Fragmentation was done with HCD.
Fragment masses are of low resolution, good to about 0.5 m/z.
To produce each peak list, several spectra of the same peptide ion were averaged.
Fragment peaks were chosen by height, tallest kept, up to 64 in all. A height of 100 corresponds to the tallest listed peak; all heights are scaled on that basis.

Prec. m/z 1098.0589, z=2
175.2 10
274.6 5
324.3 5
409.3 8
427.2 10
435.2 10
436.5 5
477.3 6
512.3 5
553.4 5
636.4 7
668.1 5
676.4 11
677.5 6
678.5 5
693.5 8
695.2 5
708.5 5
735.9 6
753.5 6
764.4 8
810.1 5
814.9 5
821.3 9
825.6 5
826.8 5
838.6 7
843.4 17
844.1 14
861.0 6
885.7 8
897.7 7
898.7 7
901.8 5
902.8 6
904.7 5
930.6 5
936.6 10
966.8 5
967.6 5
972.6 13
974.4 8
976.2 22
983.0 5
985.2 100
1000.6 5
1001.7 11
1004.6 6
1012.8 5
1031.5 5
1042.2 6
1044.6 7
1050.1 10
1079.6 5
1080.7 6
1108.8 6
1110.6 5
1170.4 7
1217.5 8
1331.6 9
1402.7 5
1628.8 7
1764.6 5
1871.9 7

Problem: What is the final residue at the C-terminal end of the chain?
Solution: Arginine (R).

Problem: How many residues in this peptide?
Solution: Residues: 22.

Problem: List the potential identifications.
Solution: ILPWGPEANSSAAHAGGPHAVR
Certainty: high, 99%

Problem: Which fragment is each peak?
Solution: 985.2 -> y20++, 976.2 -> y20-H2O++, 843.4 -> y18++, 972.6 -> y10+, 676.4 -> y7-NH3+, 175.2 -> y1+, 936.6 -> y19++, 1331.6 -> y14+, 1217.5 -> y13+, 764.4 -> y8+, 693.5 -> y7+, 1628.8 -> y17+, 1871.9 -> y19+, 677.5 -> y7-NH3+ 13C, 814.9 -> y17++, 1402.7 -> y15+, 324.3 -> b3+

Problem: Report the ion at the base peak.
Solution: The signal at m/z 985.2 corresponds to y20++, namely the last 20 residues (PWGPEANSSAAHAGGPHAVR), charge 2+.

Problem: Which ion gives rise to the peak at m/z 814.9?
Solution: Peak m/z 814.9 -> y17++: the last 17 residues (PEANSSAAHAGGPHAVR), charge 2+.